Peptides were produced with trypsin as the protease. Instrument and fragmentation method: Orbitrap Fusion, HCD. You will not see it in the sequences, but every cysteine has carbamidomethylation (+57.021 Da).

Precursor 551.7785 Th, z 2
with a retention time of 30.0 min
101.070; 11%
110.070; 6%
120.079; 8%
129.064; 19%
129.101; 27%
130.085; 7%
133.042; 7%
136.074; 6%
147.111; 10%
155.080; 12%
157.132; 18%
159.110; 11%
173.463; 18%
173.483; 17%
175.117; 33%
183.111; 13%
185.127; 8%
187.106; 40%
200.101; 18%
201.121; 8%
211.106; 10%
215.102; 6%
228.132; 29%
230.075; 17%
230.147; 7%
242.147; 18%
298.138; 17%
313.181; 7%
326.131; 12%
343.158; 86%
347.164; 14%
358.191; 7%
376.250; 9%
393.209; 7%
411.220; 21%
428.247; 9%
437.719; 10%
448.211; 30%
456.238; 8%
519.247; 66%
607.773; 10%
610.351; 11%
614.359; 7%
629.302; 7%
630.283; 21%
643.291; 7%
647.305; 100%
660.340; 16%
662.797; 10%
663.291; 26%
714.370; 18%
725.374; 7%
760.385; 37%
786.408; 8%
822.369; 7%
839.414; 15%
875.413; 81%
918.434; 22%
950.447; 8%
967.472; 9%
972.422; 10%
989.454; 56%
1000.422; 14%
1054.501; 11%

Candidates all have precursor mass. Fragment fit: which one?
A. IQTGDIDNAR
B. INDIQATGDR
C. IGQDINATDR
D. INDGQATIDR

Final answer: B, INDIQATGDR.

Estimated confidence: 0.99
Fragment assignments:
y1+ 175.117
y3+ 347.164
y4+ 448.211
y5+ 519.247
y6+ 647.305
y7+ 760.385
y8+ 875.413
y9+ 989.454
b2+ 228.132
b3+ 343.158
b4+ 456.238
y6-NH3+ 630.283
y9-NH3+ 972.422
b2-NH3+ 211.106
b3-NH3+ 326.131
a4+ 428.247
internal QA 200.101
internal ND 230.075
internal IQ 242.147
internal IQA 313.181
immonium Q 101.070